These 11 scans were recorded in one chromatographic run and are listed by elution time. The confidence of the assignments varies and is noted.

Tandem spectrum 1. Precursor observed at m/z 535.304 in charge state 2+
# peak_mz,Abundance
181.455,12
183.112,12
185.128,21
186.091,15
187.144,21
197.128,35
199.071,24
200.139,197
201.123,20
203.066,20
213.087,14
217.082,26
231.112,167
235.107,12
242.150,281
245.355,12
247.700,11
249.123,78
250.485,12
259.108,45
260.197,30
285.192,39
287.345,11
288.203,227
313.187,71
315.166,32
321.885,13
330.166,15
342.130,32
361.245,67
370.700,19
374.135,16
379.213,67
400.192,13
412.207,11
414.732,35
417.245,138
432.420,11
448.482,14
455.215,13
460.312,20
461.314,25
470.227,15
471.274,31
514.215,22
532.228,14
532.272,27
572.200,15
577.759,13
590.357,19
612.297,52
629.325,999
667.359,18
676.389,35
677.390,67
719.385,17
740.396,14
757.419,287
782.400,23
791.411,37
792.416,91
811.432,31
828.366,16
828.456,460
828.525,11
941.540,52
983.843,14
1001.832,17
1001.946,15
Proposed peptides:
  GAIAKPDEIR (very strong)
Formula: C46H80N14O15 | Calculated monoisotopic mass: 1068.5928 Da | Matched intensity: 73% | Bond coverage: 7 of 9 | From protein: Acetyl-coenzyme A synthetase (acsA, Q8KBY0) | Protein positions: 600-609 | Precursor neutral mass: 1068.593 Da | Residues the ladder does not order: G1-A2, I9-R10
What each peak is: 185.128 internal AI, 200.139 internal AK, 213.087 internal PD, 242.150 b3, 285.192 a4, 288.203 y2, 313.187 b4, 315.166 y5^2, 342.130 internal PDE, 370.700 y6-17^2, 379.213 y6^2, 414.732 y7^2, 417.245 y3, 455.215 internal PDEI, 470.227 internal KPDE, 471.274 y8^2, 532.272 y4, 612.297 y5-17, 629.325 y5, 740.396 y6-17, 757.419 y6, 782.400 b8, 811.432 y7-17, 828.456 y7, 941.540 y8

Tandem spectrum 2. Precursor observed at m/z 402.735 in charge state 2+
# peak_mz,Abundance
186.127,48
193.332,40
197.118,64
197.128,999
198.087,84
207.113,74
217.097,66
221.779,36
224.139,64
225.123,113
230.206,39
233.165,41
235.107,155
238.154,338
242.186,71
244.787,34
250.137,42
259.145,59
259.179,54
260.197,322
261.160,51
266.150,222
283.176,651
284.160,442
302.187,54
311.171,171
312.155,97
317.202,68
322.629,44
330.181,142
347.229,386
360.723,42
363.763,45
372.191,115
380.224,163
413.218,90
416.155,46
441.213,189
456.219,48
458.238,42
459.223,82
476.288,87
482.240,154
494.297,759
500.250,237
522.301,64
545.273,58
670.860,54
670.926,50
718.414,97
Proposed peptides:
  NT[Dehydrated]IFSIK (strong)
Formula: C38H61N9O10 | Calculated monoisotopic mass: 803.4541 Da | Matched intensity: 38% | Bond coverage: 4 of 6 | From protein: Chaperone protein DnaK (dnaK, Q8KEP3) | Protein positions: 64-70 | Precursor neutral mass: 803.455 Da | Residues the ladder does not order: N1-T2, I6-K7
What each peak is: 198.087 b2, 242.186 y2-18, 260.197 y2, 283.176 a3, 311.171 b3, 347.229 y3, 441.213 b4-17, 458.238 b4, 476.288 y4-18, 494.297 y4, 545.273 b5

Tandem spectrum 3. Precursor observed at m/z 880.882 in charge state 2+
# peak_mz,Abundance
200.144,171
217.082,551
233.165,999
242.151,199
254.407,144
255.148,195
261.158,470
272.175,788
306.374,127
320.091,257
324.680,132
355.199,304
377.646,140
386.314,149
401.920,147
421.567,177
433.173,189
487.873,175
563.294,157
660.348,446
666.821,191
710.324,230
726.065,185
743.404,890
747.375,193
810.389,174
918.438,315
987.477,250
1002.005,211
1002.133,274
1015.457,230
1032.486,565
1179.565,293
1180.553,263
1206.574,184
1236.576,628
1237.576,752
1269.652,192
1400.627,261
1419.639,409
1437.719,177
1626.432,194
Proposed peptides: no peptide assigned
Precursor neutral mass: 1759.749 Da

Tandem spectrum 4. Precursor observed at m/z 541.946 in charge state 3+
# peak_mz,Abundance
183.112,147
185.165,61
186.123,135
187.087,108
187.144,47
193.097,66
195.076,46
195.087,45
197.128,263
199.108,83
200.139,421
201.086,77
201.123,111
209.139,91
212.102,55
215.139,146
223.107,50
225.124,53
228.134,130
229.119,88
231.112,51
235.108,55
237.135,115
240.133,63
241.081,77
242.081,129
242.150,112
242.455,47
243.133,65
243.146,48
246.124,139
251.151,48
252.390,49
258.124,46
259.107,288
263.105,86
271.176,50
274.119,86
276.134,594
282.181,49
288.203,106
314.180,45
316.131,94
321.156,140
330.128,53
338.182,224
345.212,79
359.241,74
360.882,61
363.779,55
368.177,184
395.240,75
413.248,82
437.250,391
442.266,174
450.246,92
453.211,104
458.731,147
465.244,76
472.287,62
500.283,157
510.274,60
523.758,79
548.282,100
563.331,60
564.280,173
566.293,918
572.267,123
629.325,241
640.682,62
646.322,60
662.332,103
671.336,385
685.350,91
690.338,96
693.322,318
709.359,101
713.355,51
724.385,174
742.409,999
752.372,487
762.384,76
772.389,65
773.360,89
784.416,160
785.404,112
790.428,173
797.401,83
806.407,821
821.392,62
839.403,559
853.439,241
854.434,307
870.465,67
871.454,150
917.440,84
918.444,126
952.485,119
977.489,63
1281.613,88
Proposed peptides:
  VGGKAEELSWEVYR via the M+1 peak (very strong)
Formula: C73H111N19O23 | Calculated monoisotopic mass: 1621.8100 Da | Matched intensity: 33% | Bond coverage: 9 of 13 | From protein: Phosphomethylpyrimidine synthase (thiC, Q8KCH9) | Protein positions: 255-268 | Precursor neutral mass: 1622.816 Da (M+1 peak) | Residues the ladder does not order: G2-K4, Y13-R14
What each peak is: 186.123 a3, 243.146 internal GGK, 314.180 internal GGKA, 321.156 y2-17, 330.128 internal AEE, 338.182 y2, 368.177 y5-17^2, 395.240 b5-18, 413.248 b5, 437.250 y3, 548.282 y4-18, 566.293 y4, 671.336 b7, 752.372 y5, 762.384 y13^2, 784.416 b8, 821.392 y6-18, 839.403 y6, 853.439 b9-18, 854.434 b9-17, 871.454 b9, 952.485 y7, 1281.613 y10

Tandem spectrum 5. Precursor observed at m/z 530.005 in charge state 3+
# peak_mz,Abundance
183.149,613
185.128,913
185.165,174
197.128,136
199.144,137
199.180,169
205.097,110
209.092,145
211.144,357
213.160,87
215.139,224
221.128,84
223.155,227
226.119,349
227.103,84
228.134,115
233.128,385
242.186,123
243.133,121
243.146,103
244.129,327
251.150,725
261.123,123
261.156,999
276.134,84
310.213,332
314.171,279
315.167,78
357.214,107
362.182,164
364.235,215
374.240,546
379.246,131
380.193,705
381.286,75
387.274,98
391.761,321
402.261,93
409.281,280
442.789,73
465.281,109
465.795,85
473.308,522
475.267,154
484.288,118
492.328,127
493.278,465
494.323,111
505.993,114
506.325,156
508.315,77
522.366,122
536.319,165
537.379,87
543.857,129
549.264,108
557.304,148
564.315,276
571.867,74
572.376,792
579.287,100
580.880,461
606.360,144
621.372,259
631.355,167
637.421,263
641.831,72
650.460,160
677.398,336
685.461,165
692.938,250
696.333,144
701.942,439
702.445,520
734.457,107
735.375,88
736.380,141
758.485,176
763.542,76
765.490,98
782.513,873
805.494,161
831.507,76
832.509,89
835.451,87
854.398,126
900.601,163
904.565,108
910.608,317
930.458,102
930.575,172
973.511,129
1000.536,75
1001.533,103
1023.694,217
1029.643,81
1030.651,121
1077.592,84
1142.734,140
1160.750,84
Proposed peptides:
  ALELHLKPIVVINK via the M+1 peak (very strong)
Formula: C75H131N19O18 | Calculated monoisotopic mass: 1585.9919 Da | Matched intensity: 71% | Bond coverage: 12 of 13 | From protein: Large ribosomal subunit assembly factor BipA (typA, Q8KCJ5) | Protein positions: 118-131 | Precursor neutral mass: 1586.993 Da (M+1 peak) | Residues the ladder does not order: N13-K14
What each peak is: 183.149 internal PI-28, 185.128 b2, 185.165 internal IV-28, 199.144 internal VV, 211.144 internal PI, 213.160 internal IV, 215.139 internal LE-28, 223.155 internal LH-28, 228.134 internal IN, 242.186 internal LK, 243.133 internal LE, 243.146 y2-18, 244.129 y2-17, 251.150 internal LH, 261.156 y2, 310.213 internal PIV, 314.171 b3, 357.214 y3-17, 362.182 internal ELH-18, 364.235 internal LHL, 374.240 y3, 379.246 internal HLK, 380.193 internal ELH, 391.761 y7^2, 409.281 internal PIVV, 473.308 y4, 492.328 internal LHLK, 493.278 internal LELH, 505.993 y13^3, 506.325 y13^3 iso1, 508.315 b9^2, 522.366 internal PIVVI, 536.319 a5, 564.315 b5, 572.376 y5, 580.880 y10^2, 637.421 y11^2, 677.398 b6, 685.461 y6, 692.938 y12-18^2, 701.942 y12^2, 702.445 y12^2 iso1, 758.485 y13^2, 765.490 y7-17, 782.513 y7, 805.494 b7, 910.608 y8, 1023.694 y9, 1160.750 y10

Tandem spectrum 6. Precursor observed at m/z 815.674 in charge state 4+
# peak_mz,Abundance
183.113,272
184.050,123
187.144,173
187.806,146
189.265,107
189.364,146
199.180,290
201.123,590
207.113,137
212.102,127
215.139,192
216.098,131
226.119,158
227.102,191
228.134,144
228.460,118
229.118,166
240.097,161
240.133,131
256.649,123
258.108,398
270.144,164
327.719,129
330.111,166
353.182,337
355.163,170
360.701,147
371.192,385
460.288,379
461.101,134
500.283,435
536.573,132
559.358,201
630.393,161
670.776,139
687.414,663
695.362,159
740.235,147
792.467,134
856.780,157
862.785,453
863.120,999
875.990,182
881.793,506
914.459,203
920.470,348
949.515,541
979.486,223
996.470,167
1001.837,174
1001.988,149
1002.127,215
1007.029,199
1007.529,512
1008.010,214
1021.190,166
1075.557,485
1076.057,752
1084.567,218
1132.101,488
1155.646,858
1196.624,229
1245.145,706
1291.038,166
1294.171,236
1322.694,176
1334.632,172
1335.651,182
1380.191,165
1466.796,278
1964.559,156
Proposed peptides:
  ISSTIDGPPELHDFQRPVN[Deamidated]GGGPSLGAVLATR (strong)
Formula: C142H227N41O47 | Calculated monoisotopic mass: 3258.6633 Da | Matched intensity: 55% | Bond coverage: 15 of 31 | From protein: AslB/AtsB family protein (CT0792, Q8KE97) | Protein positions: 125-156 | Precursor neutral mass: 3258.667 Da | Residues the ladder does not order: I1-S2, S3-D6, F14-R16, P17-N19, G20-L25, L29-R32
What each peak is: 183.113 b2-18, 187.144 internal TI-28, 201.123 b2, 212.102 internal GGP, 215.139 internal TI, 227.102 internal PE, 228.134 internal GAV, 229.118 internal ID, 270.144 b3-18, 371.192 b4-18, 460.288 y4, 559.358 y5, 630.393 y6, 687.414 y7, 862.785 y25^3, 863.120 y25^3 iso1, 881.793 y26^3, 949.515 y19^2, 1007.029 y20^2, 1075.557 y21^2, 1076.057 y21^2 iso1, 1132.101 y22^2, 1155.646 y13, 1196.624 y23^2, 1245.145 y24^2, 1466.796 y16

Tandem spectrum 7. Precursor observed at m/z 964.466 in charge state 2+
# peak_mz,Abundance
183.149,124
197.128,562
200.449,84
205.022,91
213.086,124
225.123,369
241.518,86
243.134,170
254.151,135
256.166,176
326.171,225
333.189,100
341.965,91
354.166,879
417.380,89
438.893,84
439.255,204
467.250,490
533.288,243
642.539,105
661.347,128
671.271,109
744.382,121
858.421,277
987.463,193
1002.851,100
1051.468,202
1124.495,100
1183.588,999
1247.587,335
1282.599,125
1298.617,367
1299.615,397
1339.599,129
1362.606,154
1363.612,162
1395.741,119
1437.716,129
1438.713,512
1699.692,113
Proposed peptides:
  [Glu->pyro-Glu]-EIELVDPVENM[Oxidation]GAQMVR (moderate)
Precursor neutral mass: 1926.917 Da
What each peak is: 197.128 a2, 225.123 b2, 326.171 a3, 354.166 b3, 439.255 a4, 467.250 b4, 533.288 y4, 661.347 y6, 744.382 y7-64, 858.421 y8-64, 987.463 y9-64, 1051.468 y9, 1183.588 y11-64, 1247.587 y11, 1298.617 y12-64, 1299.615 y12-64 iso1, 1362.606 y12, 1363.612 y12 iso1

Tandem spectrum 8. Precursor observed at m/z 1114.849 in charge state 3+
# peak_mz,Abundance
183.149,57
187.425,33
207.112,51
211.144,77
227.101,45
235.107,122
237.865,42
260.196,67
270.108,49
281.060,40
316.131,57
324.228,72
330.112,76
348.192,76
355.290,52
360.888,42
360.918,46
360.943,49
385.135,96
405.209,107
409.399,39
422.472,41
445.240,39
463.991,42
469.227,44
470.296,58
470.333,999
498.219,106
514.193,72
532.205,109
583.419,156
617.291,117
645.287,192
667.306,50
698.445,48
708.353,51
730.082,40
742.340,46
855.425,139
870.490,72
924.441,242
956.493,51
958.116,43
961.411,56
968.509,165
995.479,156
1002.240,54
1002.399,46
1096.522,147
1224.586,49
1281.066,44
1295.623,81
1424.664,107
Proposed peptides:
  SFLFDAYSPAM[Oxidation]AGGTGQSIEAQTAGSLFDETR via the M+1 peak (strong)
Formula: C145H217N37O52S | Calculated monoisotopic mass: 3340.5194 Da | Matched intensity: 25% | Bond coverage: 10 of 31 | From protein: N-(5'-phosphoribosyl)anthranilate isomerase (trpF, Q8KEH1) | Protein positions: 126-157 | Precursor neutral mass: 3341.525 Da (M+1 peak) | Residues the ladder does not order: S1-F2, F4-I19, G25-L27, F28-D29, E30-R32
What each peak is: 207.112 a2, 235.107 b2, 316.131 internal PAM[Oxidation], 348.192 b3, 405.209 y3, 667.306 y5, 924.441 y8, 995.479 y9, 1096.522 y10, 1224.586 y11, 1295.623 y12, 1424.664 y13

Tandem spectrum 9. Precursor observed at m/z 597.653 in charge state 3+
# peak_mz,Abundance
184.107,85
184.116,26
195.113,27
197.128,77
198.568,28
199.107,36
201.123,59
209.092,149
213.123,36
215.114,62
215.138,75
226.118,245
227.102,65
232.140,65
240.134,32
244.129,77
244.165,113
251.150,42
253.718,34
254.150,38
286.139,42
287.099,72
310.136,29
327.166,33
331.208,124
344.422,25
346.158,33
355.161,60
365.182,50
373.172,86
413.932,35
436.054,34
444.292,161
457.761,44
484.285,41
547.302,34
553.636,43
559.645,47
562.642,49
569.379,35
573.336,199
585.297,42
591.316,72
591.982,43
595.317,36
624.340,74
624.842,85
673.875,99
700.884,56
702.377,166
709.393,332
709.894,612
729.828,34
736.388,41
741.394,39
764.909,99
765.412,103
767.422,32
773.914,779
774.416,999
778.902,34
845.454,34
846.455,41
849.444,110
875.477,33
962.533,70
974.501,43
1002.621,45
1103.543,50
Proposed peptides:
  DKEAVRELFEEIVGR via the M+1 peak (very strong)
Formula: C78H128N22O26 | Calculated monoisotopic mass: 1788.9370 Da | Matched intensity: 70% | Bond coverage: 11 of 14 | From protein: Large ribosomal subunit protein bL17 (rplQ, Q8KAJ9) | Protein positions: 72-86 | Precursor neutral mass: 1789.937 Da (M+1 peak) | Residues the ladder does not order: D1-K2, R6-E7, G14-R15
What each peak is: 215.114 y2-17, 226.118 b2-18, 227.102 b2-17, 232.140 y2, 244.129 b2, 331.208 y3, 355.161 b3-18, 373.172 b3, 444.292 y4, 573.336 y5, 591.316 precursor-18^3, 624.340 y10^2, 624.842 y10^2 iso1, 673.875 y11^2, 700.884 y12-17^2, 702.377 y6, 709.393 y12^2, 709.894 y12^2 iso1, 764.909 y13-18^2, 765.412 y13-18^2 iso1, 773.914 y13^2, 774.416 y13^2 iso1, 849.444 y7, 962.533 y8

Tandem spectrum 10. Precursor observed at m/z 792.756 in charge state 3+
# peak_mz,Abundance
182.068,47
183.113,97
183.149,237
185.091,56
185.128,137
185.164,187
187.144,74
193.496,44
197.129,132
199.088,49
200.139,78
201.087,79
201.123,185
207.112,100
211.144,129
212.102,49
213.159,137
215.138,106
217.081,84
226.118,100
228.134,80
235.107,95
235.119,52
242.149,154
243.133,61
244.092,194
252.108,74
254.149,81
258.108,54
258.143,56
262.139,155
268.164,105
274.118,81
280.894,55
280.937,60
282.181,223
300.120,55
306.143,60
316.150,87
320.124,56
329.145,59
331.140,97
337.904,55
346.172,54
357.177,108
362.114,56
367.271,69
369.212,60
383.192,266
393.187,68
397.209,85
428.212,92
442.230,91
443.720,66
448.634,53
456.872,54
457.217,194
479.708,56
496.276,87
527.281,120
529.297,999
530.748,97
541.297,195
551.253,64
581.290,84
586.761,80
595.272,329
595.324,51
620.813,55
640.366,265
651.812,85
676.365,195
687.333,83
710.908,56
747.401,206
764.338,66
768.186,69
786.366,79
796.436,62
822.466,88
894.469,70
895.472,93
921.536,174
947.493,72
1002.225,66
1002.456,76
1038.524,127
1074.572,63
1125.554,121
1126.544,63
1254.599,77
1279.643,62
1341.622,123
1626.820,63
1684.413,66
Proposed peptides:
  LAGAEVVPLALSESGSFAFPGIDK via the M+1 peak (very strong)
Formula: C109H171N25O34 | Calculated monoisotopic mass: 2374.2420 Da | Matched intensity: 40% | Bond coverage: 15 of 23 | From protein: threonine-phosphate decarboxylase (CT0939, Q8KDV5) | Protein positions: 112-135 | Precursor neutral mass: 2375.246 Da (M+1 peak) | Residues the ladder does not order: L1-A2, A4-E5, P8-A10, G15-S16, P20-I22, D23-K24
What each peak is: 185.128 b2, 242.149 b3, 258.108 internal GAE, 262.139 y2, 268.164 internal PGI, 282.181 internal PLA, 306.143 internal SFA, 329.145 internal AGAE, 357.177 internal GAEV, 383.192 internal PGID, 442.230 b5, 529.297 y5, 541.297 b6, 640.366 b7, 676.365 y6, 747.401 y7, 894.469 y8, 895.472 y8 iso1, 921.536 b10, 1038.524 y10, 1125.554 y11, 1254.599 y12, 1341.622 y13

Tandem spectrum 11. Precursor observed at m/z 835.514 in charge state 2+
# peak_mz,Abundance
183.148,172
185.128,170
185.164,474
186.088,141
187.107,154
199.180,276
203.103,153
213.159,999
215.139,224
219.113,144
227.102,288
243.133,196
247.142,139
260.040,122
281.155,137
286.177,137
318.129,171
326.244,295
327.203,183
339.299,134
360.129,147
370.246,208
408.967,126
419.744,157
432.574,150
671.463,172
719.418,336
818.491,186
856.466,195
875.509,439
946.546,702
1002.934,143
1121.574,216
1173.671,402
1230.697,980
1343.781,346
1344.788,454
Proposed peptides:
  VLILGGGIAGVAAAIAFR via the M+1 peak (strong)
Formula: C78H133N21O19 | Calculated monoisotopic mass: 1668.0087 Da | Matched intensity: 61% | Bond coverage: 8 of 17 | From protein: Sulfide-quinone reductase (CT1087, Q8KDG3) | Protein positions: 4-21 | Precursor neutral mass: 1669.013 Da (M+1 peak) | Residues the ladder does not order: V1-L2, G6-I8, A12-R18
What each peak is: 185.128 internal IA, 185.164 a2, 213.159 b2, 219.113 internal AF, 326.244 b3, 327.203 internal AAAI, 719.418 y7, 818.491 y8, 875.509 y9, 946.546 y10, 1173.671 y13, 1230.697 y14, 1343.781 y15, 1344.788 y15 iso1

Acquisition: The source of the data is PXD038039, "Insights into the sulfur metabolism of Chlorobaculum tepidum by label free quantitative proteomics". Biological source: Chlorobaculum tepidum TLS. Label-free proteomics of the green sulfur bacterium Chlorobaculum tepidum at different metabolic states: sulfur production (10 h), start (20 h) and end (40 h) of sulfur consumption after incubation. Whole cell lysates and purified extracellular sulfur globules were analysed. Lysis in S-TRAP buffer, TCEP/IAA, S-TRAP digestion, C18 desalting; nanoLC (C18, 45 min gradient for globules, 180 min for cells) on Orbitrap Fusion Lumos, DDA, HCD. Recorded for this sample: material: whole cell lysate; time: 20 hours post incubation. Peptides were generated by digestion with trypsin. Fragmented by HCD.